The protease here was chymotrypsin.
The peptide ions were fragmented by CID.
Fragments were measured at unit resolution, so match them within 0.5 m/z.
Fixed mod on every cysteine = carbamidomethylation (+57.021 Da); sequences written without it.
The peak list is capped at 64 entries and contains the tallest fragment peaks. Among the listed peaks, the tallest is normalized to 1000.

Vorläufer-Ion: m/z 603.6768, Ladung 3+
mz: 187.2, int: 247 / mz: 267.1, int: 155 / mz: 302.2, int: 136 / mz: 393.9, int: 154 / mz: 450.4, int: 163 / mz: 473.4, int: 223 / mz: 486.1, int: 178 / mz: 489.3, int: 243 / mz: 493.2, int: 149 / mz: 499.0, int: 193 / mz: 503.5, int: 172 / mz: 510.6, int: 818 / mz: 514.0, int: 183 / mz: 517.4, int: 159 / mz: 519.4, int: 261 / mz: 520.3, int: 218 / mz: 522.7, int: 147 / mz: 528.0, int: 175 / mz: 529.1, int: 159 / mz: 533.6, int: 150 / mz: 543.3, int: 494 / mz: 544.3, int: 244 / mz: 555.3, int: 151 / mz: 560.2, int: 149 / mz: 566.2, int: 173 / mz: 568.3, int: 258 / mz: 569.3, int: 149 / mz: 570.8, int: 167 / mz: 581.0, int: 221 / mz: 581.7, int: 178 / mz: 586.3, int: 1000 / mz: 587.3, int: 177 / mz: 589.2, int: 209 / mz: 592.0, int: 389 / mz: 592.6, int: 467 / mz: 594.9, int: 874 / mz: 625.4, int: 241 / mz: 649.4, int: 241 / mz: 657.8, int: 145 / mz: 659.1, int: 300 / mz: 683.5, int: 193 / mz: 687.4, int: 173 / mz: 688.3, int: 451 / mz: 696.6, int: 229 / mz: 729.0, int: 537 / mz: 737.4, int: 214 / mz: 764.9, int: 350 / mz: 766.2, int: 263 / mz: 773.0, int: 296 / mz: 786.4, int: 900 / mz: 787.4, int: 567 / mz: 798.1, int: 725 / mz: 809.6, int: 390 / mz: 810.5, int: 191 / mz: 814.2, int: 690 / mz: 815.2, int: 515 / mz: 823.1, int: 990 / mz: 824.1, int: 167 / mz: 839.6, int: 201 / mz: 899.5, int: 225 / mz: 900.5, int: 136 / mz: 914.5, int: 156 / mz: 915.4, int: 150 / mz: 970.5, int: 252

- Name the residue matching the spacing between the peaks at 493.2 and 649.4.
  A residue mass of 156.1, that of arginine (R), matches the observed gap of 156.2.

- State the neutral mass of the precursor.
  That works out to 1808.009 Da: (m/z − 1.00728) × 3.

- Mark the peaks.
  493.2 → y4
649.4 → y5 +R
786.4 → y6 +H
393.9 → y6 2+
899.5 → y7 +L
450.4 → y7 2+
970.5 → y8 +A
486.1 → y8 2+
798.1 → y14 2+
302.2 → b3 +TIS
555.3 → b5 +RP
683.5 → b6 +K
839.6 → b8 +GV
581.0 → b11 2+ +ALH
659.1 → b12 2+ +R
764.9 → b14 2+ +PD
510.6 → b14 3+
187.2 → a2
503.5 → b10-H2O 2+ or y13 3+
787.4 → y6 iso1
900.5 → y7 iso1

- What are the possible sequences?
    TISRPKGVALHRPDVY | near certain

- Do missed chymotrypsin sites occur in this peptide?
  1, C-terminal to L10.

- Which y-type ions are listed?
  y4, y5, y6, y7, y8 and y14.